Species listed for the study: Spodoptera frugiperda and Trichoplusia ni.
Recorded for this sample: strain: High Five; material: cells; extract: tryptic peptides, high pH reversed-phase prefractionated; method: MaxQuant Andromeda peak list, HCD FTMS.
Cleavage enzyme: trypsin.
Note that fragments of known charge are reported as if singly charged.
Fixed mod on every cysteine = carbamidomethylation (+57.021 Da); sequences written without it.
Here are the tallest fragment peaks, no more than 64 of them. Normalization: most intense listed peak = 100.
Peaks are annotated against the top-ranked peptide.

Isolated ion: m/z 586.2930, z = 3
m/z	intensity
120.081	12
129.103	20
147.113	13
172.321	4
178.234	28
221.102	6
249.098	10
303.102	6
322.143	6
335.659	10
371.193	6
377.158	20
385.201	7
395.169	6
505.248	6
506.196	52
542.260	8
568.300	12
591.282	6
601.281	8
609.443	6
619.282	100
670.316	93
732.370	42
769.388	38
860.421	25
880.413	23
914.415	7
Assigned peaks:
mz,ion
129.103,y1-H2O+
147.113,y1+
221.102,a2+
249.098,b2+
335.659,y6++
371.193,int QEL
377.158,b3+
385.201,y7++
395.169,int HQE
506.196,b4+
542.260,y4+
601.281,b5-H2O+
619.282,b5+
670.316,y6+
732.370,b6+
769.388,y7+
860.421,b7+
880.413,y8-NH3+
Call: [Glu->pyro-Glu]-EHQELLQQVGAHEEK (confidence 0.65) / other (confidence 0.35)
Neutral mass: 1755.857 Da